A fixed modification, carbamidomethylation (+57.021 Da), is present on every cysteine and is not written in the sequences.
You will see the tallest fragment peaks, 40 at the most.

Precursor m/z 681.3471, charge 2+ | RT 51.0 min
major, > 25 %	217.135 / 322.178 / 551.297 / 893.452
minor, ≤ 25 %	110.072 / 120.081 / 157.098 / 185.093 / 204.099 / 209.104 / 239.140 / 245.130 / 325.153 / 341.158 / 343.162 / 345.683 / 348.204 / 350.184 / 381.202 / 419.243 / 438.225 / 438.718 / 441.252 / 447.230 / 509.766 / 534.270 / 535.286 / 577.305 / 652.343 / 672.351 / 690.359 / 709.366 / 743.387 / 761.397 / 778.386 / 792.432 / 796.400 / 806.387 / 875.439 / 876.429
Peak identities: y2 +AN = 204.099, y3 +H = 341.158, y5 +PL = 551.297, y6 +T = 652.343, y7 +G = 709.366, y8 +S = 796.400, y9 +P = 893.452, y9^2 = 447.230, b3 +[Gln->pyro-Glu]-QIP = 322.178, y5-NH3 = 534.270, y8-H2O = 778.386, y9-H2O = 875.439, y9-NH3 = 876.429, y9-H2O^2 = 438.225, y9-NH3^2 = 438.718, int PS-CO = 157.098, int PS = 185.093, int HA = 209.104, int PF-CO = 217.135, int PF = 245.130, int PSGT = 343.162, int PLH = 348.204, int PLHA = 419.243, imm. H = 110.072, imm. F = 120.081
Peptide matches:
1. [Gln->pyro-Glu]-QIPFPSGTPLHAN 99%
Formula: C63H92N16O18
Backbone bonds with an ion: 8 of 12
Protein match: Aminoacyl tRNA synthase complex-interacting multifunctional protein 1 (AIMP1, Q12904)

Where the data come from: Material from Homo sapiens was analysed. Fragmentation mode: HCD.